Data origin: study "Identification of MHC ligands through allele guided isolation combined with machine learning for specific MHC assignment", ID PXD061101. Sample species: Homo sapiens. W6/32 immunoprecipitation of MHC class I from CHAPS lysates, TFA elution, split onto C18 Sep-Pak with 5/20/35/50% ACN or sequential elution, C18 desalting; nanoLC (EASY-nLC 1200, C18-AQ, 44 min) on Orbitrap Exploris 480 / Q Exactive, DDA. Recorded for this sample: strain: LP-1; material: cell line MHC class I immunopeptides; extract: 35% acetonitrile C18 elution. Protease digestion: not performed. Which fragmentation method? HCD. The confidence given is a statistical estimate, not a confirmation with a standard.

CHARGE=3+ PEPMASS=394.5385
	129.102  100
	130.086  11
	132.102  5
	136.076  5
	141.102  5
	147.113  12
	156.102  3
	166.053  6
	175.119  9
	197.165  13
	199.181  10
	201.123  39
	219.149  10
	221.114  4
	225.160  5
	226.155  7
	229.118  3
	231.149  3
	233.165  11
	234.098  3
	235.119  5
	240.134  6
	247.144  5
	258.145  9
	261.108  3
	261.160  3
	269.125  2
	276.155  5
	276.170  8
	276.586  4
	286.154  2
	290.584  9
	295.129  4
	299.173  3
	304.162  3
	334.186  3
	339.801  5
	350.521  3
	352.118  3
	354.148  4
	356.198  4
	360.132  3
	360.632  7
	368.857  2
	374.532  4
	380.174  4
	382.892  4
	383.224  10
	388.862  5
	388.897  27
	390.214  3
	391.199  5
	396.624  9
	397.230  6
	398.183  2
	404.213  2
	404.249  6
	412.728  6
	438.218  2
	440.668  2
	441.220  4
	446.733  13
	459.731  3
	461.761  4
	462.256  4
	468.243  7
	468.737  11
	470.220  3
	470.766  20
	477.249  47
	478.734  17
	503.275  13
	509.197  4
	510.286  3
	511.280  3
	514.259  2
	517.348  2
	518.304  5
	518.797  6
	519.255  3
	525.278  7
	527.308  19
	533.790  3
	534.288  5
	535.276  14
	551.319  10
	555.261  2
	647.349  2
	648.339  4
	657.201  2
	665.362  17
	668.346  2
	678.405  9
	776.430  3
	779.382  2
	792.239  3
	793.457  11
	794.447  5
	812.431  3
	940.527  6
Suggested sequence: DIERINHER
How sure: 0.99
Other possibilities: none
Modified residues: none | Formula: C48H80N18O17 | Matched intensity: 21% | Bonds covered: 8 of 8 | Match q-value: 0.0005 | Protein: Kinetochore protein NDC80 homolog (NDC80, O14777) | Position in protein: 365-373 | Organism: Homo sapiens | Order taken from the database: none
Interpreted peaks: y7++ = 477.249 | a2 = 201.123 | y7-NH3++ = 468.737 | y1 = 175.119 | y7-H2O++ = 468.243 | y8-NH3++ = 525.278 | y6++ = 412.728 | precursor-NH3+++ = 388.862 | y3++ = 221.114 | y8+++ = 356.198 | y3 = 441.220 | y8++ = 533.790 | y2 = 304.162 | b2 = 229.118 | y4 = 555.261 | y2-H2O = 286.154 | b4 = 514.259 | y5 = 668.346 | y6-NH3++ = 404.213
Further peaks fit a co-eluting peptide: KIFKNFKEK (3+, m/z 394.57): y1 = 147.113 | y2 = 276.155 | y3 = 404.249 | b4 = 517.348 | y4 = 551.319 | y5 = 665.362 | y6 = 793.457 | y7 = 940.527